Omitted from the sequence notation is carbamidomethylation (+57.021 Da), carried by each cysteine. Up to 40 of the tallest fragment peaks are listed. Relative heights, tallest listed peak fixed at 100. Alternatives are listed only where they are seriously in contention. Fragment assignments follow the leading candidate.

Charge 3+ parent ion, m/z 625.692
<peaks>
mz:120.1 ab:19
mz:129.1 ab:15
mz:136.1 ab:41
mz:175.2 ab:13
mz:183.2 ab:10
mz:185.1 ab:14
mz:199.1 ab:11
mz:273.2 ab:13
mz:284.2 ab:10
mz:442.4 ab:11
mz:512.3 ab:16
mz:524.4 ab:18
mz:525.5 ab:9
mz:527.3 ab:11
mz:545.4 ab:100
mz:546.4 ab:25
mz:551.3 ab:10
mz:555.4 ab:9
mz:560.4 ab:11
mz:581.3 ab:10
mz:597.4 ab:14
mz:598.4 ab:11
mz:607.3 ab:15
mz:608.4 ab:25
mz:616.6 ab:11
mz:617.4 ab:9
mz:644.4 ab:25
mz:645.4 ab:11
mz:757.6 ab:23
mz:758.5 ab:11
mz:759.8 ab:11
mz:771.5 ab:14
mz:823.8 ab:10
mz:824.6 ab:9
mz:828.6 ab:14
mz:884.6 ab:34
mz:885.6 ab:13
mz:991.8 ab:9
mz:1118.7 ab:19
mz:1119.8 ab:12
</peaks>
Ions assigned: 175.2 is y1 +R | 545.4 is y5 | 273.2 is y5^2 | 644.4 is y6 +V | 757.6 is y7 +L | 828.6 is y8 +A | 991.8 is y9 +Y | 771.5 is b7 | 884.6 is b8 +L | 524.4 is b9^2 +Y | 1118.7 is b10 +A | 616.6 is b11^2 +L | 527.3 is y5-H2O | 199.1 is b2-H2O | 136.1 is Imm-Y | 546.4 is y5 M+1 | 645.4 is y6 M+1 | 758.5 is y7 M+1 | 885.6 is b8 M+1 | 1119.8 is b10 M+1
Shortlist:
1. SEKLEALLYALVPSVSR: probable
Modified residues: none | Chemical formula: C85H143N21O26 | Calculated mass: 1874.0513 Da | Share of listed intensity explained: 63% | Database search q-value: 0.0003 | Source protein: Transmembrane protein (TGME49_213610, S8F907) | Position in protein: 399-415 | Taxon: Toxoplasma gondii | Observed mass: 1874.054 Da | Residues the ladder does not order: S1-L7, P13-S16

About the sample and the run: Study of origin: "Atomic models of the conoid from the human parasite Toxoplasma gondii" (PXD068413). The sample derives from Toxoplasma gondii. Digestion of the proteins employed trypsin. The peptides were measured on Orbitrap Eclipse. The fragment scans are low resolution (about ±0.5 m/z).